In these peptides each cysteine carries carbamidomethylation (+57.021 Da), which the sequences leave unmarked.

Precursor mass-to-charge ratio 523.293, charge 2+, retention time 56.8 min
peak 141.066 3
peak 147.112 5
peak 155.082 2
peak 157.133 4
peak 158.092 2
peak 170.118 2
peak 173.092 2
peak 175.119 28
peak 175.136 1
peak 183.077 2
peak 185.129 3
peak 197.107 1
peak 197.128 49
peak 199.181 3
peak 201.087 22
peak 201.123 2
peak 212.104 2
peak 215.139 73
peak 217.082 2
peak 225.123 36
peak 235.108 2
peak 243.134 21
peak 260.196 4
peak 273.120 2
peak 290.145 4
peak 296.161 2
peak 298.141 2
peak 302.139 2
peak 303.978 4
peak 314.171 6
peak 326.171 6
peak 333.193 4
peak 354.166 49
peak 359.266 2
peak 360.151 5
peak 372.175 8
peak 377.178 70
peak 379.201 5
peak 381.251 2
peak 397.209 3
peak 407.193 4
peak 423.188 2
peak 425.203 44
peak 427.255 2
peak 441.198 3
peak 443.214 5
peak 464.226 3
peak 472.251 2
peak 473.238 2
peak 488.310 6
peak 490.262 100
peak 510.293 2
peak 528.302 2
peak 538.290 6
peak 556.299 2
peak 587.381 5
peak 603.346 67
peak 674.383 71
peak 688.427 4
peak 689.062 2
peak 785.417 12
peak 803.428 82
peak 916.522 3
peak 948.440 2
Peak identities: 147.11 [y1 +K]; 260.20 [y2 +L]; 359.27 [y3 +V]; 488.31 [y4 +E]; 587.38 [y5 +V]; 688.43 [y6 +T]; 916.52 [y8 +LD]; 243.13 [b2 +EL]; 225.12 [b2-H2O]; 441.20 [b4-H2O]; 215.14 [a2]
Interpretation: ELDTVEVLK
Match confidence: confident, 99%
Intensity explained: 18%; Bonds covered: 8 of 8; Source protein: Nischarin (NISCH, F1N322); Location: 447-455; Protein's organism: Bos taurus; Measured neutral mass: 1044.571 Da
Looks chimeric with: ELEALISDR (2+), giving 175.12 [y1]; 290.15 [y2]; 372.18 [b3]; 377.18 [y3]; 443.21 [b4]; 490.26 [y4]; 556.30 [b5]; 603.35 [y5]; 674.38 [y6]; 803.43 [y7]

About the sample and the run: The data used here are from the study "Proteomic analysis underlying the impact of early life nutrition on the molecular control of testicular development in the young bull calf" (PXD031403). The biological material was derived from Bos taurus. Conditions of this sample: material: testes parenchyma. Proteins were subjected to digestion with trypsin. Instrument and fragmentation method: Q Exactive, HCD.